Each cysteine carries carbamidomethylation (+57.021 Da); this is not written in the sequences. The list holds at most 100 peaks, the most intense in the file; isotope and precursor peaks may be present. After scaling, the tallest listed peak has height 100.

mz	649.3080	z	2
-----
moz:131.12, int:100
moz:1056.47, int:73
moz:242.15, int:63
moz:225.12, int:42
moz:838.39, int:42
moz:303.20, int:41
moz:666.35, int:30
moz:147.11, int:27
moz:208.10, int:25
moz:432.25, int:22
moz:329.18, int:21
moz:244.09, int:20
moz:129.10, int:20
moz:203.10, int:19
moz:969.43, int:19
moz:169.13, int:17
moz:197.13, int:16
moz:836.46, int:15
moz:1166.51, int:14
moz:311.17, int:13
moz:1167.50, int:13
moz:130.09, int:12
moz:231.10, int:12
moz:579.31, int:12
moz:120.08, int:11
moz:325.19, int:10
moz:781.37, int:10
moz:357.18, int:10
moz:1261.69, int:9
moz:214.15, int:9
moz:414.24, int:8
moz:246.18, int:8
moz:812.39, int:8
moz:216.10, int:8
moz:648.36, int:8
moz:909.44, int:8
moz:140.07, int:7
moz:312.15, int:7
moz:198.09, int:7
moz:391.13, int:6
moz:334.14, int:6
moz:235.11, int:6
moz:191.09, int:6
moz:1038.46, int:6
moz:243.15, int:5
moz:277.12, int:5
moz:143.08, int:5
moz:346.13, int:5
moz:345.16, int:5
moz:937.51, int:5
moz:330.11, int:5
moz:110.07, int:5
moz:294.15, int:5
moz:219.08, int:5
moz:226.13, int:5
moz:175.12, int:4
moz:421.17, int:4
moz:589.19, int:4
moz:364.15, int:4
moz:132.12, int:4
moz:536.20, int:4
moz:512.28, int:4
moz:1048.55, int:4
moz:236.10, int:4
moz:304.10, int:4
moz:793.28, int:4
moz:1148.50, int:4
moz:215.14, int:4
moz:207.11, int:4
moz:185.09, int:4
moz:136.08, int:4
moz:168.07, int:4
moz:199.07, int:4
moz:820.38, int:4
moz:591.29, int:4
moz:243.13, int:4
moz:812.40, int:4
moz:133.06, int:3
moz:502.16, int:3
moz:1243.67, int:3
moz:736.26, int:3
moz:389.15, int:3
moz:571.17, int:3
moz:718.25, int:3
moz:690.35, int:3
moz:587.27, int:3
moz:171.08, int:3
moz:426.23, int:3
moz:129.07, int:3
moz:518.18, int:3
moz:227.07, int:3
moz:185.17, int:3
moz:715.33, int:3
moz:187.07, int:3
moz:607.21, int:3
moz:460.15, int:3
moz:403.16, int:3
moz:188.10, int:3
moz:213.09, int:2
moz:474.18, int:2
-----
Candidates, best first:
1. LQSMGDSFEGVK (very strong, 99%)
Modifications: none | Molecular formula: C55H88N14O20S | Precursor mass error: -0.4 ppm | Explained intensity: 58% | Bond coverage: 10 of 11
Peak identities:
1056.47 y10
242.15 b2
225.12 b2-NH3
838.39 y8
303.20 y3
666.35 y6
147.11 y1
432.25 y4
329.18 b3
129.10 y1-H2O
969.43 y9
1166.51 y11-H2O
311.17 b3-H2O
1167.50 y11-NH3
130.09 y1-NH3
579.31 y5
120.08 Imm-F
781.37 y7
214.15 a2
414.24 y4-H2O
246.18 y2
216.10 internal QS
312.15 b3-NH3
198.09 internal QS-H2O
391.13 internal SMGD
334.14 internal FEG
235.11 internal SF
191.09 internal SM-CO
1038.46 y10-H2O
243.15 b2+i
277.12 internal FE
219.08 internal SM
226.13 b2-NH3+i
421.17 internal SFEG
364.15 internal SFE
304.10 internal MGD
207.11 internal SF-CO
820.38 y8-H2O
187.07 internal EG
188.10 internal QS-CO

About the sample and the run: The study covers Spodoptera frugiperda and Trichoplusia ni. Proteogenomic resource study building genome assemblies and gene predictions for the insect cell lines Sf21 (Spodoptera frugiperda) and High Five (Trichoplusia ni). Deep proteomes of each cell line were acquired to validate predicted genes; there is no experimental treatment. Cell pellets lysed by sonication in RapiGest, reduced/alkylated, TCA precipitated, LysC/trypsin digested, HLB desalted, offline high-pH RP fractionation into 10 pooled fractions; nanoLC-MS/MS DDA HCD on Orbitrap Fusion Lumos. Experimental condition: strain: Sf21; material: cells; extract: tryptic peptides, high pH reversed-phase prefractionated; method: MaxQuant Andromeda peak list, HCD FTMS. enzyme=trypsin. Charge deconvolution was applied to those fragments whose charge was readable.